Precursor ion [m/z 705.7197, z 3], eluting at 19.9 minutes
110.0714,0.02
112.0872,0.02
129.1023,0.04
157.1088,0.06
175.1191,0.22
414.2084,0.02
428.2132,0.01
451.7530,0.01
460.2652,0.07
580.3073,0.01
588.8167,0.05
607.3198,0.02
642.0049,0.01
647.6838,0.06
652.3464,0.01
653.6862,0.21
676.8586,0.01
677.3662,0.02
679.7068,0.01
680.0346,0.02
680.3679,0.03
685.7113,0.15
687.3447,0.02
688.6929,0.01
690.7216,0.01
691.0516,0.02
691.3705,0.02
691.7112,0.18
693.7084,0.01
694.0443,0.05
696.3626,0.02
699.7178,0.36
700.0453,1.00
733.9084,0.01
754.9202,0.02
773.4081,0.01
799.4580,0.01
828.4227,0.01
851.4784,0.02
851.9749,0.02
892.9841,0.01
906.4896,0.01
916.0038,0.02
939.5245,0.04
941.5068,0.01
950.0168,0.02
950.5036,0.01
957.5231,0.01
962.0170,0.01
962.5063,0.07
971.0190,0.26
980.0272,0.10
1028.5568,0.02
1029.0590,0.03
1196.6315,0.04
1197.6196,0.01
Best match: RQEVIALEQERRGFVER (confidence 99%)
Theoretical neutral mass: 2114.1345 Da
Error: +1.3 ppm
Explained intensity: 76%
Source protein: Outer membrane chaperone Skp (OmpH) (Amuc_0405, B2UND1)
Protein positions: 101-117
Order taken from the database: V4-E8, Q9-E10, G13-V15
Assigned peaks:
y1 175.1191
y5 607.3198
y7²⁺ 460.2652
y9²⁺ 588.8167
y14²⁺ 851.4784
y15²⁺ 916.0038
y16²⁺ 980.0272
y16³⁺ 653.6862
b3 414.2084
b8 939.5245
b10 1196.6315
b11²⁺ 676.8586
b12²⁺ 754.9202
b15²⁺ 906.4896
b16²⁺ 971.0190
y1-H2O 157.1088
y7-NH3²⁺ 451.7530
y9-NH3²⁺ 580.3073
b6-NH3 680.3679
b16-H2O²⁺ 962.0170
b16-NH3²⁺ 962.5063
p-H2O³⁺ 699.7178
p-NH3³⁺ 700.0453
imm R-NH3 112.0872
b11²⁺ M+1 677.3662
y14²⁺ M+1 851.9749

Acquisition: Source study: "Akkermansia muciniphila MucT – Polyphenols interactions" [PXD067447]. The sample was prepared from Akkermansia muciniphila ATCC BAA-835. Sample details: strain: MucT (ATCC BAA-835); material: cells; medium: basal medium; treatment: vehicle control; time: 21 h. The digestion used trypsin. Recorded with HCD fragmentation (instrument: Orbitrap Exploris 480).